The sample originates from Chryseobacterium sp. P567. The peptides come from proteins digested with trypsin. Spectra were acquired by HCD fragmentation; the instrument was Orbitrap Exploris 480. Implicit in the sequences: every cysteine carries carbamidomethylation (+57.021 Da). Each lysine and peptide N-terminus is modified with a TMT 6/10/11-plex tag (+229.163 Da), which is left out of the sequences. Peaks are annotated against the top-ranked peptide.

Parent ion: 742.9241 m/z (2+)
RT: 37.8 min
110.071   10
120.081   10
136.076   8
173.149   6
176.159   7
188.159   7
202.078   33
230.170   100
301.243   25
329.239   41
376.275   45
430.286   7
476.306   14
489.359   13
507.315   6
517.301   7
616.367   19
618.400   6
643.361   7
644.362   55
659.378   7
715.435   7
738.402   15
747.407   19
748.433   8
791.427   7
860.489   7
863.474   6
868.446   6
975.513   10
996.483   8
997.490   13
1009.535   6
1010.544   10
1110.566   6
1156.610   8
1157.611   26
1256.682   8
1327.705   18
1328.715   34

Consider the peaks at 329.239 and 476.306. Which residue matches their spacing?
Here the gap is 147.067, a match for phenylalanine (F) with its residue mass of 147.068.

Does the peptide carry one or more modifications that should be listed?
No reportable modification.

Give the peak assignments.
376.275 [y1]; 489.359 [y2]; 618.400 [y3]; 1009.535 [y6]; 1156.610 [y7]; 329.239 [b1]; 476.306 [b2]; 738.402 [b4]; 996.483 [b6]; 301.243 [a1]; 120.081 [imm(F)]; 230.170 [cleaved tag]

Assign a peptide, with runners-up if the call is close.
VFFDEELK
Estimated probability: 0.99

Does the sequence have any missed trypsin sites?
None were missed.